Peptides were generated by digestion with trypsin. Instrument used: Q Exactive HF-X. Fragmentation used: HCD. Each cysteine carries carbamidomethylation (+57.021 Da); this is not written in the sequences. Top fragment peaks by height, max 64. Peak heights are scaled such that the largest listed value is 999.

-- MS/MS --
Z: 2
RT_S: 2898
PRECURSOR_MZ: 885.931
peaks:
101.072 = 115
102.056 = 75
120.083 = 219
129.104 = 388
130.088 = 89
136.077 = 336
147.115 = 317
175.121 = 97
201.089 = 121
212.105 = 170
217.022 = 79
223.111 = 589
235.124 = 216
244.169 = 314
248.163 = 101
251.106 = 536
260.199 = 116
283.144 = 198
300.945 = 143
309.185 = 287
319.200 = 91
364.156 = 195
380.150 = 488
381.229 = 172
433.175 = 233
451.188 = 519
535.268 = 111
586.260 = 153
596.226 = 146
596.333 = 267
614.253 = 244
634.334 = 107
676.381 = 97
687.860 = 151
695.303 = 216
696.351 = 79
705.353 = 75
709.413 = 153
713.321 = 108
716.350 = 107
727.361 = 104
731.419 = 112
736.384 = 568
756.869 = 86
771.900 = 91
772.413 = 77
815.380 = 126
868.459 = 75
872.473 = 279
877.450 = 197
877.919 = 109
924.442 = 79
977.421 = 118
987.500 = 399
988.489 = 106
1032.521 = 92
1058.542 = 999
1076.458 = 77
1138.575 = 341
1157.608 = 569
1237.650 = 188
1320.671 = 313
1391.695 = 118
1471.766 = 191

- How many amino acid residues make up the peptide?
  Length: 15 residues.

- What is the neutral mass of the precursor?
  1769.847 Da, calculated as (m/z − 1.00728) × 2.

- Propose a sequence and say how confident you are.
  SYEAYVADYISQHPK (0.99)

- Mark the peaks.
  101.072 (imm(Q)), 102.056 (imm(E)), 129.104 (y(1)-H2O), 130.088 (y(1)-NH3), 136.077 (imm(Y)), 147.115 (y(1)), 201.089 (EA internal), 223.111 (a(2)), 244.169 (y(2)), 251.106 (b(2)), 364.156 (YEA internal), 380.150 (b(3)), 381.229 (y(3)), 433.175 (b(4)-H2O), 451.188 (b(4)), 586.260 (a(5)), 614.253 (b(5)), 709.413 (y(6)), 713.321 (b(6)), 872.473 (y(7)), 987.500 (y(8)), 1058.542 (y(9)), 1157.608 (y(10)), 1320.671 (y(11))

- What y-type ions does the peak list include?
  y1, y2, y3, y6, y7, y8, y9, y10 and y11.